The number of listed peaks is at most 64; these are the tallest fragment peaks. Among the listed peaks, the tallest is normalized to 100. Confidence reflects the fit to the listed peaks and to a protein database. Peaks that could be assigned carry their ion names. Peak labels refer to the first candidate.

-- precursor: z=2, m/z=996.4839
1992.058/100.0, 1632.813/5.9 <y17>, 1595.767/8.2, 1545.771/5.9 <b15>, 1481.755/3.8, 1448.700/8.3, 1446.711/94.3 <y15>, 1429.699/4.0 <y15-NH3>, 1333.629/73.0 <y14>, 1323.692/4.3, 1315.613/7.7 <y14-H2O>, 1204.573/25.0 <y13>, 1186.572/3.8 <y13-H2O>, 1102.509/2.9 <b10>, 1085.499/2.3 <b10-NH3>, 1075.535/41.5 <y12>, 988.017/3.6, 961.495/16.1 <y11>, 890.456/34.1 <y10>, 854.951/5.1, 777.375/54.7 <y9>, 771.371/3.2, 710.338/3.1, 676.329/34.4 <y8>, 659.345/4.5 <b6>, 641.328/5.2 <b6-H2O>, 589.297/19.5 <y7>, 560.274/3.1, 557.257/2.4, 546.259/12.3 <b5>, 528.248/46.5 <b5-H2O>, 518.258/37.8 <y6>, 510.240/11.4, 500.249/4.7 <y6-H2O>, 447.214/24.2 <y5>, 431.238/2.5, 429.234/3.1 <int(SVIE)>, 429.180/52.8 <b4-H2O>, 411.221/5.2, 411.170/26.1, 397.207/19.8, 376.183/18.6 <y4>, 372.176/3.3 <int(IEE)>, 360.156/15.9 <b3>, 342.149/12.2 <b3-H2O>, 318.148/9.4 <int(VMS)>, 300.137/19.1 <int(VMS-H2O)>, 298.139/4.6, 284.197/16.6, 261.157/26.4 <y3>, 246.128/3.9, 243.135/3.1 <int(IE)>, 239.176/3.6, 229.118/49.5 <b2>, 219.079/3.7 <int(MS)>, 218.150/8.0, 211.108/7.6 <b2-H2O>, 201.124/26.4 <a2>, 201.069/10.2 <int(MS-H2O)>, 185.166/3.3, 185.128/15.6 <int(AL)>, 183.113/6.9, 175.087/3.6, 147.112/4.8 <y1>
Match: EVMSVIEENALTSAAADGGK
Chance of being right: 99%
Molecular formula: C82H138N22O33S | Calculated monoisotopic mass: 1990.9517 Da | Error: +0.8 ppm | Intensity explained: 76% | Bond coverage: 16 of 19 | Organism: Nitrososphaera viennensis | Measured neutral mass: 1990.953 Da | Stretches of unproven order: E1-V2, S4-V5

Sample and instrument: Sample source (organism): Nitrososphaera viennensis EN76. The sample: strain: EN76; material: cells; treatment: copper limitation (TETA chelator); time: 13 days; extract: TRIzol protein extract. The protease here was trypsin. The measurements were made on Q Exactive Plus. Peaks come from MaxQuant's processed lists, in which most multiply charged fragments are given as 1+.